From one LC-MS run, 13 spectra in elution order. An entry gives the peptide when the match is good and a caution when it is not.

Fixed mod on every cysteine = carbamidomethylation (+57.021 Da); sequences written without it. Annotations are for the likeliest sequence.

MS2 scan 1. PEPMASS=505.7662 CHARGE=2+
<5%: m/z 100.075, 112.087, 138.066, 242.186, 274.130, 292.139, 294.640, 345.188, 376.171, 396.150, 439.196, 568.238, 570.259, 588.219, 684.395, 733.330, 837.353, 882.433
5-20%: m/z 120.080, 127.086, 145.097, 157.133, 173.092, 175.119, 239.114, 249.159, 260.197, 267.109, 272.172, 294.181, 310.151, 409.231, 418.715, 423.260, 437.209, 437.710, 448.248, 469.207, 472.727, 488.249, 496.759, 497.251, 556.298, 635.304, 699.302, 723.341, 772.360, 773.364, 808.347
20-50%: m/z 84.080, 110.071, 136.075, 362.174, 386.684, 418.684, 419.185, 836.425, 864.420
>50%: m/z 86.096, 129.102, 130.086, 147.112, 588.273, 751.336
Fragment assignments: {"y1": 147.112, "y2": 260.197, "y3": 423.260, "b3": 345.188, "b5": 588.273, "b5(2+)": 294.640, "b6": 751.336, "b6(2+)": 376.171, "b7": 864.420, "y1-18": 129.102, "y1-17": 130.086, "y2-18": 242.186, "b5-18": 570.259, "b6-18": 733.330, "a6": 723.341, "a7": 836.425, "precursor-18(2+)": 496.759, "precursor-17(2+)": 497.251, "K-17 immonium": 84.080, "L/I immonium": 86.096, "R-17 immonium": 112.087, "Y immonium": 136.075}
Call: STRQDYIK (fairly high)
PTMs: none; Monoisotopic mass: 1009.5193 Da; Precursor error: -1.4 ppm; Bond coverage: 4 of 7; Observed mass: 1009.518 Da
Further peaks fit a co-eluting peptide: ATHEEM(+15.99)FK/2 at m/z 504.73, with b2 173.092, y2 294.181, b3 310.151, b4 439.196, b5 568.238, y5 699.302

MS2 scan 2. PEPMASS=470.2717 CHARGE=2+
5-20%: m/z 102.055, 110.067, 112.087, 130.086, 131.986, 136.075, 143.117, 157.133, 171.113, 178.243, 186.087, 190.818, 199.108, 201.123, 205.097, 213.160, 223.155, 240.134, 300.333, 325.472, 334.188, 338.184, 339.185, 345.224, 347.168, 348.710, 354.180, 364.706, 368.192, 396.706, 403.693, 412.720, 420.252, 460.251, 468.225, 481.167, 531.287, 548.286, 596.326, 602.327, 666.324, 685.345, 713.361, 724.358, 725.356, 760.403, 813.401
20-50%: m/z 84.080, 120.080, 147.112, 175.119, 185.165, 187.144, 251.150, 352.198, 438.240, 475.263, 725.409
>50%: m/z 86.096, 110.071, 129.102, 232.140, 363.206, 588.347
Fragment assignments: {"y1": 175.119, "y2": 232.140, "y3": 347.168, "y4": 475.263, "y5": 588.347, "y6": 725.409, "y6(2+)": 363.206, "b3": 352.198, "b3-18": 334.188, "a2": 187.144, "internal IH-28": 223.155, "internal IH": 251.150, "K-17 immonium": 84.080, "L/I immonium": 86.096, "H immonium": 110.071, "R-17 immonium": 112.087}
Call: TIHLKDGR (high)
PTMs: none; Monoisotopic mass: 938.5298 Da; Precursor error: -1.0 ppm; Bond coverage: 6 of 7; Observed mass: 938.529 Da

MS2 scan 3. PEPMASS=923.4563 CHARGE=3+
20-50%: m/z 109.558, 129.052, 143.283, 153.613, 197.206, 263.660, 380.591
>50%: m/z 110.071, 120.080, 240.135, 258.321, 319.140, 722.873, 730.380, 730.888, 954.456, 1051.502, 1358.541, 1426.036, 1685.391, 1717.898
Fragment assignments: {"y12(2+)": 730.888, "y14": 1717.898, "b8": 1051.502, "F immonium": 120.080}
Call: M(+15.99)WYLEKPSEKDLNAYKALFYDK (low)
Observed mass: 2767.347 Da

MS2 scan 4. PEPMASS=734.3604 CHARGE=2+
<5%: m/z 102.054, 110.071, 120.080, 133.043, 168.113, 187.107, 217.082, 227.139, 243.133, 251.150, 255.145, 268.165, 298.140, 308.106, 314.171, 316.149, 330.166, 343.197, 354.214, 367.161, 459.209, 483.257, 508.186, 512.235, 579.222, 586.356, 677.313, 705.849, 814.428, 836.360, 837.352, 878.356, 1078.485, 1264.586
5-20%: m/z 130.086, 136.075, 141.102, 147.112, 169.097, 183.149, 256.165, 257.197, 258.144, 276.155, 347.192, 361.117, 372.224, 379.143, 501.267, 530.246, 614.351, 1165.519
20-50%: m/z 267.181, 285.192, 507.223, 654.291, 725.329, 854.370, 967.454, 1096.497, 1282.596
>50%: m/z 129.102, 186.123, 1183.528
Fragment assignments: {"y1": 147.112, "y2": 276.155, "y3": 347.192, "y4": 507.223, "y5": 654.291, "y6": 725.329, "y7": 854.370, "y8": 967.454, "y9": 1096.497, "y10": 1183.528, "y11": 1282.596, "y12(2+)": 705.849, "b2": 186.123, "b3": 285.192, "b4": 372.224, "b5": 501.267, "b6": 614.351, "b8": 814.428, "y1-18": 129.102, "y1-17": 130.086, "y2-18": 258.144, "y3-17": 330.166, "y7-18": 836.360, "y7-17": 837.352, "y9-18": 1078.485, "y10-18": 1165.519, "y11-18": 1264.586, "b2-18": 168.113, "b2-17": 169.097, "b3-18": 267.181, "b3-17": 268.165, "b4-18": 354.214, "b5-18": 483.257, "a3": 257.197, "a6": 586.356, "internal VS": 187.107, "internal SE": 217.082, "internal EL": 243.133, "internal VSE-18": 298.140, "internal FC": 308.106, "internal LEA": 314.171, "internal VSE": 316.149, "internal CAE": 361.117, "internal AFC": 379.143, "internal SELE": 459.209, "internal EAFC": 508.186, "E immonium": 102.054, "F immonium": 120.080, "C(cam) immonium": 133.043}
Call: GKVSELEAFCAEK (high)
PTMs: only the fixed ones; Monoisotopic mass: 1466.7075 Da; Precursor error: -0.9 ppm; Bond coverage: 12 of 12; Observed mass: 1466.706 Da

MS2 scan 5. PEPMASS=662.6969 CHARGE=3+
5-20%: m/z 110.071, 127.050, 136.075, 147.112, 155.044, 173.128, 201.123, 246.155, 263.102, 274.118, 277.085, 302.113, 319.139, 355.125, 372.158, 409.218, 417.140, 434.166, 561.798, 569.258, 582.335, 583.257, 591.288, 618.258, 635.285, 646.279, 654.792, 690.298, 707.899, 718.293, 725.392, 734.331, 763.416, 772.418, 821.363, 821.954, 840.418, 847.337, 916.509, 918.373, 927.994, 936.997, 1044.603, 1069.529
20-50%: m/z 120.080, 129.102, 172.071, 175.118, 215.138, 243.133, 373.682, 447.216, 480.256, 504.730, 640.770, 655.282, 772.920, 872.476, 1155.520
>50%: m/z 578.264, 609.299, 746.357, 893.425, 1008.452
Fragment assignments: {"y1": 147.112, "y8": 916.509, "y9": 1044.603, "y13(2+)": 707.899, "y14(2+)": 772.418, "y15(2+)": 821.954, "y16(2+)": 872.476, "y17(2+)": 936.997, "b2": 243.133, "y1-18": 129.102, "y14-18(2+)": 763.416, "y17-18(2+)": 927.994, "a2": 215.138, "y14(2+) isotope": 772.920}
Call: LETVEEAGIKEGDKLQVK (fairly high)
PTMs: none; Monoisotopic mass: 1985.0681 Da; Precursor error: +0.4 ppm; Bond coverage: 8 of 17; Observed mass: 1985.069 Da

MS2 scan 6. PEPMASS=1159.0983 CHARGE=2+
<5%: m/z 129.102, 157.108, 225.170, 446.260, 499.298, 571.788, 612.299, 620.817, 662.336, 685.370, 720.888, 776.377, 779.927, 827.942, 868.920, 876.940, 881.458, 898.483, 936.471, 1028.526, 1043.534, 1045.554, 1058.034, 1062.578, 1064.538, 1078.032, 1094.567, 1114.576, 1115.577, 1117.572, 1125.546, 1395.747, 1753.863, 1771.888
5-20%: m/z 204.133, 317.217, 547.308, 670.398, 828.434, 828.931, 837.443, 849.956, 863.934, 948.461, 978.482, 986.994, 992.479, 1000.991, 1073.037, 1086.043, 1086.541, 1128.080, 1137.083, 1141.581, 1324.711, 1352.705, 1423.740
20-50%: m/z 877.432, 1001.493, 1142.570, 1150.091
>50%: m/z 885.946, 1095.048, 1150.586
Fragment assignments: {"y2": 204.133, "y3": 317.217, "y4": 446.260, "y5": 547.308, "y6": 662.336, "y7": 776.377, "y8": 877.432, "y9": 948.461, "b5": 499.298, "b9": 898.483, "b10": 1045.554, "b13(2+)": 685.370, "b14(2+)": 720.888, "b16(2+)": 828.434, "b17(2+)": 885.946, "b18(2+)": 936.471, "b19(2+)": 1000.991, "b21(2+)": 1086.043, "y1-18": 129.102, "y10-18": 1043.534, "b10-17": 1028.526, "b11-18": 1141.581, "b11-17": 1142.570, "b11-17(2+)": 571.788, "b13-17": 1352.705, "b14-17": 1423.740, "b17-17": 1753.863, "b17-18(2+)": 876.940, "b19-17(2+)": 992.479, "precursor-18(2+)": 1150.091, "precursor-17(2+)": 1150.586, "internal PLATND": 612.299, "b16(2+) isotope": 828.931, "b19(2+) isotope": 1001.493, "b21(2+) isotope": 1086.541}
Call: RLTAGGRGEFNPLATNDTELGK (high)
PTMs: none; Monoisotopic mass: 2316.1822 Da; Precursor error: -0.1 ppm; Bond coverage: 12 of 21; Observed mass: 2316.182 Da

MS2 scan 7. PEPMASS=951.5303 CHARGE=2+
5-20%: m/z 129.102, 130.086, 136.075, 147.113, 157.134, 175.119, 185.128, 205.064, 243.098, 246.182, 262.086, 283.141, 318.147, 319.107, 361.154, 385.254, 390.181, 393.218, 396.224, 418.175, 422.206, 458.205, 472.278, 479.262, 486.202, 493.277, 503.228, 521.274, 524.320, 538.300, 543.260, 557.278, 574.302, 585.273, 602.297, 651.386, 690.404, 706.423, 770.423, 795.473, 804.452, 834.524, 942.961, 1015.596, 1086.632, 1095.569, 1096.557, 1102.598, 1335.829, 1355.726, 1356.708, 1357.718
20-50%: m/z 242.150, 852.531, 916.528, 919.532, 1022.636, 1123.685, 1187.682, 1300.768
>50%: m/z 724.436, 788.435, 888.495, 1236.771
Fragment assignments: {"y1": 147.113, "y2": 246.182, "y3": 393.218, "y7": 788.435, "y8": 916.528, "y9": 1015.596, "y10": 1086.632, "y11": 1187.682, "y12": 1300.768, "b2": 185.128, "b3": 242.150, "b5": 503.228, "b6": 602.297, "y1-18": 129.102, "y1-17": 130.086, "y7-64": 724.436, "y8-64": 852.531, "y10-64": 1022.636, "y11-64": 1123.685, "y12-64": 1236.771, "y13-64": 1335.829, "b5-17": 486.202, "b6-64": 538.300, "b6-17": 585.273, "b7-64": 651.386, "a2": 157.134, "a6": 574.302, "precursor-64(2+)": 919.532, "internal PGQ": 283.141, "internal LGM(+15.99)": 318.147, "internal GM(+15.99)N": 319.107, "internal M(+15.99)NV": 361.154, "internal PGQL": 396.224, "internal GM(+15.99)NV": 418.175, "internal PGQLM(+15.99)": 543.260}
Call: ALGM(+15.99)NVLTAVKPGQLM(+15.99)VK (high)
PTMs: oxidation on M4 and oxidation on M16; Monoisotopic mass: 1901.0478 Da; Precursor error: -0.9 ppm; Bond coverage: 12 of 17; Observed mass: 1901.046 Da

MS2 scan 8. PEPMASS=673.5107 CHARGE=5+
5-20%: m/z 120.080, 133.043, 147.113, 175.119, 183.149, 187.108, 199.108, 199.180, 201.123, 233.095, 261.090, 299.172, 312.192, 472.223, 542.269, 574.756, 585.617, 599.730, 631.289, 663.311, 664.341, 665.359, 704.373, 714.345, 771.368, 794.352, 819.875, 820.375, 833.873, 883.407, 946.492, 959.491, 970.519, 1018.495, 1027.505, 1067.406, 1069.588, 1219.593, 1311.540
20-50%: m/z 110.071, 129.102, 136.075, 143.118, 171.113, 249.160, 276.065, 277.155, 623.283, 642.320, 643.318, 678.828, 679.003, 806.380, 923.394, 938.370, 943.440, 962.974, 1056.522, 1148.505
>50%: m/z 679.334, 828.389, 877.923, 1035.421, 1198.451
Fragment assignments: {"y1": 175.119, "y4": 542.269, "y5": 643.318, "y6": 806.380, "y7": 943.440, "y7(2+)": 472.223, "y8": 1056.522, "y9": 1219.593, "y10(2+)": 678.828, "y11(2+)": 714.345, "y12(2+)": 771.368, "y13(2+)": 828.389, "y14(2+)": 877.923, "y14(3+)": 585.617, "y16(2+)": 962.974, "y16(3+)": 642.320, "b2": 261.090, "b5": 631.289, "b6": 794.352, "b7": 923.394, "b9": 1198.451, "b9(2+)": 599.730, "b10": 1311.540, "y13-17(2+)": 819.875, "y17-17(2+)": 1018.495, "a2": 233.095, "internal GI-28": 143.118, "internal GI": 171.113, "internal YL-28": 249.160, "internal CD": 276.065, "internal YL": 277.155, "internal IQG": 299.172, "H immonium": 110.071, "C(cam) immonium": 133.043, "Y immonium": 136.075, "y13-17(2+) isotope": 820.375}
Call: MEVRDYECDIQGIVNNAHYLHYTEHTR (high)
PTMs: only the fixed ones; Monoisotopic mass: 3362.5197 Da; Precursor error: -0.8 ppm; Bond coverage: 19 of 26; Observed mass: 3362.517 Da

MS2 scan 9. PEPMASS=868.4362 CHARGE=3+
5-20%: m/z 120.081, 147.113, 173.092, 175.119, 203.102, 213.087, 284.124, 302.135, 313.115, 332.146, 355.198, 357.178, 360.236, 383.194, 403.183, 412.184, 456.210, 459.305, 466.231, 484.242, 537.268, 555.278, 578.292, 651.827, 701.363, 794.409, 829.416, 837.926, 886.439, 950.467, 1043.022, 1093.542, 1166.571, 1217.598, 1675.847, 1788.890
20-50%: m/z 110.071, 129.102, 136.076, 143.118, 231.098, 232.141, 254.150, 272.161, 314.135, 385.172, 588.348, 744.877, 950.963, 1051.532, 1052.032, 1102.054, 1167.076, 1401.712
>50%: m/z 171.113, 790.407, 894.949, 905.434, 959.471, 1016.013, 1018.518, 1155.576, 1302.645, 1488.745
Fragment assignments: {"y1": 175.119, "y2": 232.141, "y3": 360.236, "y4": 459.305, "y5": 588.348, "y7": 790.407, "y8": 905.434, "y9": 1018.518, "y10": 1155.576, "y10(2+)": 578.292, "y11": 1302.645, "y11(2+)": 651.827, "y12": 1401.712, "y12(2+)": 701.363, "y13": 1488.745, "y13(2+)": 744.877, "y14(2+)": 794.409, "y15(2+)": 837.926, "y16": 1788.890, "y16(2+)": 894.949, "y17(2+)": 959.471, "y18(2+)": 1016.013, "y19(2+)": 1051.532, "y20(2+)": 1102.054, "y21(2+)": 1166.571, "b2": 171.113, "b3": 272.161, "b18(2+)": 950.963, "y15-17(2+)": 829.416, "y16-17(2+)": 886.439, "y17-18(2+)": 950.467, "y19-17(2+)": 1043.022, "y20-17(2+)": 1093.542, "b3-18": 254.150, "b4-18": 383.194, "b5-18": 484.242, "b6-18": 555.278, "a2": 143.118, "internal AT": 173.092, "internal TE-28": 203.102, "internal TE-18": 213.087, "internal TE": 231.098, "internal ATE-18": 284.124, "internal ATE": 302.135, "internal TET-18": 314.135, "internal TET": 332.146, "internal IEN": 357.178, "internal ATET": 403.183, "H immonium": 110.071, "F immonium": 120.081, "y19(2+) isotope": 1052.032, "y21(2+) isotope": 1167.076}
Call: VATETAIENSVSVFHIDSDEVKGR (high)
PTMs: none; Monoisotopic mass: 2602.2875 Da; Precursor error: -0.3 ppm; Bond coverage: 22 of 23; Observed mass: 2602.287 Da

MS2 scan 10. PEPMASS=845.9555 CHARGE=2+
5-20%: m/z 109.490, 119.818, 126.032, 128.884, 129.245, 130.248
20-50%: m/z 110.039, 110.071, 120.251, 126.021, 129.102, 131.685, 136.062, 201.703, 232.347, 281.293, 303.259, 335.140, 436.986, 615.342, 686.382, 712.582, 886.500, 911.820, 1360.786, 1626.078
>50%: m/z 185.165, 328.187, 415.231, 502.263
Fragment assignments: {"y4": 415.231, "y5": 502.263, "y6": 615.342, "y7": 686.382, "y9": 886.500, "b3": 328.187, "y1-18": 129.102, "a2": 185.165}
Call: VLDVNTYSLAISPNGK (fairly high)
PTMs: none; Monoisotopic mass: 1689.8938 Da; Precursor error: +1.6 ppm; Bond coverage: 6 of 15; Observed mass: 1689.896 Da

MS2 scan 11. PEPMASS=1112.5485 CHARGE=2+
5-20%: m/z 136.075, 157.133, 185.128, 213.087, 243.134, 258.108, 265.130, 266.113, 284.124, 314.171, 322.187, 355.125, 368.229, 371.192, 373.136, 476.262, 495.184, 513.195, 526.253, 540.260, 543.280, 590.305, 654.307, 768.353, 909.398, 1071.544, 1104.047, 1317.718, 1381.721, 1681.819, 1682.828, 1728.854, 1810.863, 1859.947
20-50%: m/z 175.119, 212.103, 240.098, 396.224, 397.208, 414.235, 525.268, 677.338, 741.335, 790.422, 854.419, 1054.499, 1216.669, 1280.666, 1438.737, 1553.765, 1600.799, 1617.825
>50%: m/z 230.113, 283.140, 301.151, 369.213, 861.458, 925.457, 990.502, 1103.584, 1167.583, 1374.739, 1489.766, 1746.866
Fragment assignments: {"y1": 175.119, "y2": 322.187, "y4": 540.260, "y5": 654.307, "y6": 741.335, "y7": 854.419, "y8": 925.457, "y9": 1054.499, "y10": 1167.583, "y11": 1280.666, "y12": 1381.721, "y13": 1438.737, "y14": 1553.765, "y15": 1681.819, "y16": 1810.863, "b2": 230.113, "b3": 301.151, "b4": 414.235, "b5": 543.280, "y4-64": 476.262, "y5-64": 590.305, "y6-64": 677.338, "y7-64": 790.422, "y8-64": 861.458, "y9-64": 990.502, "y10-64": 1103.584, "y11-64": 1216.669, "y12-64": 1317.718, "y13-64": 1374.739, "y14-64": 1489.766, "y15-64": 1617.825, "y16-64": 1746.866, "y17-64": 1859.947, "b2-18": 212.103, "b2-17": 213.087, "b3-18": 283.140, "b3-17": 284.124, "b4-18": 396.224, "b4-17": 397.208, "b5-18": 525.268, "b5-17": 526.253, "b7-18": 768.353, "internal AI-28": 157.133, "internal AI": 185.128, "internal EQ-18": 240.098, "internal IE": 243.134, "internal EQ": 258.108, "internal AIE": 314.171, "internal EQD-18": 355.125, "internal IEQ": 371.192, "internal EQD": 373.136, "y15 isotope": 1682.828}
Call: QTAIEQDGTILEALSNAM(+15.99)FR (high)
PTMs: oxidation on M18; Monoisotopic mass: 2223.0841 Da; Precursor error: -0.8 ppm; Bond coverage: 17 of 19; Observed mass: 2223.082 Da

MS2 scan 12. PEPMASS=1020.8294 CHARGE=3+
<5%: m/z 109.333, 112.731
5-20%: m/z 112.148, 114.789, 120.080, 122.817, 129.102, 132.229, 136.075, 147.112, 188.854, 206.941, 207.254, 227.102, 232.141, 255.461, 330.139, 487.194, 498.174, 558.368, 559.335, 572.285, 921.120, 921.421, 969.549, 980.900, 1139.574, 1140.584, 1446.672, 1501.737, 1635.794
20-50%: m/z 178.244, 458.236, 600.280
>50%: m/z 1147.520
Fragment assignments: {"y2": 232.141, "y4": 458.236, "y8": 921.421, "y10": 1147.520, "y13": 1446.672, "b4": 487.194, "b5": 600.280, "b10": 1139.574, "b13": 1501.737, "a5": 572.285, "internal PE": 227.102, "F immonium": 120.080, "Y immonium": 136.075, "b10 isotope": 1140.584}
Call: YEGHIPTEIVFQSIDALPEGFCVPEGR (fairly high)
PTMs: only the fixed ones; Monoisotopic mass: 3059.4699 Da; Precursor error: -1.1 ppm; Bond coverage: 9 of 26; Observed mass: 3059.466 Da

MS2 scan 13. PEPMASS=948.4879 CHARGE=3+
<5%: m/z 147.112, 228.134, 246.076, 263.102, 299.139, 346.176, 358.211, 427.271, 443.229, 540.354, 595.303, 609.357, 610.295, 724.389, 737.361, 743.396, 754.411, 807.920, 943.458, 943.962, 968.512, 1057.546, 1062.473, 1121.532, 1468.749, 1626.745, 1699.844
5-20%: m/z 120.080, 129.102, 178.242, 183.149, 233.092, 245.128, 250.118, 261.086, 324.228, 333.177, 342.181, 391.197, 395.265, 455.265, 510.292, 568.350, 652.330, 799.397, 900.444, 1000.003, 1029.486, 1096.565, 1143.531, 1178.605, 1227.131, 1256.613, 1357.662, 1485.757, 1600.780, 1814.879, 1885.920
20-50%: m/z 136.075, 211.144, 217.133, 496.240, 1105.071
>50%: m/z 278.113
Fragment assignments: {"y1": 147.112, "y3": 333.177, "y4": 496.240, "y5": 595.303, "y6": 652.330, "y7": 799.397, "y8": 900.444, "y9": 1029.486, "y10": 1143.531, "y11": 1256.613, "y12": 1357.662, "y13": 1485.757, "y14": 1600.780, "y15": 1699.844, "y16": 1814.879, "y17": 1885.920, "y17(2+)": 943.458, "y18(2+)": 1000.003, "y20(2+)": 1105.071, "y21(2+)": 1178.605, "y22(2+)": 1227.131, "b2": 278.113, "b3": 391.197, "b19(2+)": 1096.565, "y1-18": 129.102, "b2-17": 261.086, "a2": 250.118, "internal LP-28": 183.149, "internal LP": 211.144, "internal PF-28": 217.133, "internal NL": 228.134, "internal PF": 245.128, "internal PLI": 324.228, "internal PFP": 342.181, "internal LPF": 358.211, "internal PLIA": 395.265, "internal LPFP": 455.265, "internal PLIAD": 510.292, "internal PFPLI": 568.350, "internal PLIADV": 609.357, "F immonium": 120.080, "Y immonium": 136.075, "y17(2+) isotope": 943.962}
Call: YNLPFPLIADVDKTLNETFGVYGEK (high)
PTMs: none; Monoisotopic mass: 2842.4429 Da; Precursor error: -0.4 ppm; Bond coverage: 21 of 24; Observed mass: 2842.442 Da

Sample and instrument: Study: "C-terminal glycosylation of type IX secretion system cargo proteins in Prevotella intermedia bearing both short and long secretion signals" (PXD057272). The biological material was derived from Prevotella intermedia ATCC 25611 = DSM 20706. The study characterises C-terminal glycosylation and signal cleavage of type IX secretion system cargo proteins in Prevotella intermedia, which carry short or long C-terminal signal domains. Membrane and outer membrane vesicle fractions were partially deglycosylated, separated by SDS-PAGE into gel segments and analysed by LC-MS/MS; culture fluid proteins below 10 kDa were analysed to locate cleavage sites. Sample details: strain: ATCC 25611; medium: brain-heart infusion and tryptic soy broth with hemin, vitamin K and cysteine; time: 24 h growth. The digestion used trypsin. Measurements were performed with Orbitrap Fusion Lumos as the instrument.